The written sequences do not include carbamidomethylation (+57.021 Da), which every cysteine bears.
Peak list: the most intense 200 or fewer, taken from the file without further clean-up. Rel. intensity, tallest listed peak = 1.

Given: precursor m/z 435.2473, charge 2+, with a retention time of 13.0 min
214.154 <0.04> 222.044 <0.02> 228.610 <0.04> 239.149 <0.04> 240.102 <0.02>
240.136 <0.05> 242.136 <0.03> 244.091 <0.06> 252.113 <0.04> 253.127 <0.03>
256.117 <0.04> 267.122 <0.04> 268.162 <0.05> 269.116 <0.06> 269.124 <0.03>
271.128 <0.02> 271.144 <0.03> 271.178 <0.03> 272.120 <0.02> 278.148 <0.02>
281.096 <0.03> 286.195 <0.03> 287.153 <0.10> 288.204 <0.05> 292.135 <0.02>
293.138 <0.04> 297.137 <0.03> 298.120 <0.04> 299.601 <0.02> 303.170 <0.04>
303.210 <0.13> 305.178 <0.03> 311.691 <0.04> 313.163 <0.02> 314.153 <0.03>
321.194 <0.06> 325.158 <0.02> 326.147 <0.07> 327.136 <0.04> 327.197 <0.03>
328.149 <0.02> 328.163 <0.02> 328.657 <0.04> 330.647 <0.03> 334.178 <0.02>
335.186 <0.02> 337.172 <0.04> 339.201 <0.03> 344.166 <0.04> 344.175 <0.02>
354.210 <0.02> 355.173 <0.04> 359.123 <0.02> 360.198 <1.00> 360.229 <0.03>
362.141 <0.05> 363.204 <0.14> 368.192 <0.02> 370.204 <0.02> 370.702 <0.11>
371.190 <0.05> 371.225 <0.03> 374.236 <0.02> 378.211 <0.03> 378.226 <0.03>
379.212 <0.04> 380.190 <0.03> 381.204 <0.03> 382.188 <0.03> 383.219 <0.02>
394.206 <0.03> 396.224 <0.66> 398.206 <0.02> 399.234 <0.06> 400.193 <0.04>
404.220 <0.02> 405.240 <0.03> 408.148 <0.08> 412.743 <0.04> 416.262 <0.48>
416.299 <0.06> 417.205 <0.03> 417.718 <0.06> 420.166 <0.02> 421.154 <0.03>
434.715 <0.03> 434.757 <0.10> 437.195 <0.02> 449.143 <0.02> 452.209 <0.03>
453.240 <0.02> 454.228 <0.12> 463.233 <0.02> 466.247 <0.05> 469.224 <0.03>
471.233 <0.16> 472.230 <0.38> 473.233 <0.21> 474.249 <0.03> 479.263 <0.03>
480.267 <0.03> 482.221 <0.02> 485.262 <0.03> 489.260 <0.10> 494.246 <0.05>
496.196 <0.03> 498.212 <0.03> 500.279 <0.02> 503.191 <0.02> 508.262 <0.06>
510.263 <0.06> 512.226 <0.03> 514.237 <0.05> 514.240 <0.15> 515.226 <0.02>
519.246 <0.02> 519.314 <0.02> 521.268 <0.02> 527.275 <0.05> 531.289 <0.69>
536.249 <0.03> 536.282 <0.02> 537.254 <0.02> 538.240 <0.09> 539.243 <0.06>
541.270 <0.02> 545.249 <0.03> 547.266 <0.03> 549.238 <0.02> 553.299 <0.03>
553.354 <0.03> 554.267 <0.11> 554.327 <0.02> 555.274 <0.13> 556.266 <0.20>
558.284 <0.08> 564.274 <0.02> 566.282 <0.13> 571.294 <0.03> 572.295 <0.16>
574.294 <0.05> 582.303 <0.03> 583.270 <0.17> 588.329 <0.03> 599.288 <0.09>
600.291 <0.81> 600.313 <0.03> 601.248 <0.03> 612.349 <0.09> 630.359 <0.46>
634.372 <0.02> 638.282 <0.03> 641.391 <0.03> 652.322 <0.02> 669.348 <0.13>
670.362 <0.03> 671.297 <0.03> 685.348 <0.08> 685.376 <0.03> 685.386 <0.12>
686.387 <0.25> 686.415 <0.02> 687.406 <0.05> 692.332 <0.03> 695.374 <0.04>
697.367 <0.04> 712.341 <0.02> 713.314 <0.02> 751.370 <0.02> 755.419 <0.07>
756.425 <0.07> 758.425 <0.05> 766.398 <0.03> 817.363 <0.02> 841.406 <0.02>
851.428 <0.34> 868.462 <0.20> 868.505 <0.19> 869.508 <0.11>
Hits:
* [-17.0265]-QKVDGAIR [0.95]
Mods: cyclisation to pyroglutamate on the N-terminus
Chemical formula: C37H64N12O12
Error: +3.9 ppm
Explained intensity: 17%
Backbone bonds with an ion: 5 of 7
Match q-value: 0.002
Measured neutral mass: 868.480 Da
Order taken from the database: Q1-K2, G5-A6
Peak annotations: b(2) = 240.136; y(2)-NH3 = 271.178; y(2) = 288.204; b(3)-H2O = 321.194; b(3) = 339.201; y(4)-NH3 = 399.234; y(4) = 416.262; b(4) = 454.228; y(5) = 531.289; b(6)-H2O = 564.274; y(6)-H2O = 612.349; y(6) = 630.359; b(7) = 695.374

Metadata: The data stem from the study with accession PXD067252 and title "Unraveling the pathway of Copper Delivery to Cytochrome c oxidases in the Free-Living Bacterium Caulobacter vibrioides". The biological source of the sample is Caulobacter vibrioides NA1000. Conditions of this sample: strain: NA1000; material: whole cells. Protease for the digest: trypsin. The peptides were measured on timsTOF Pro.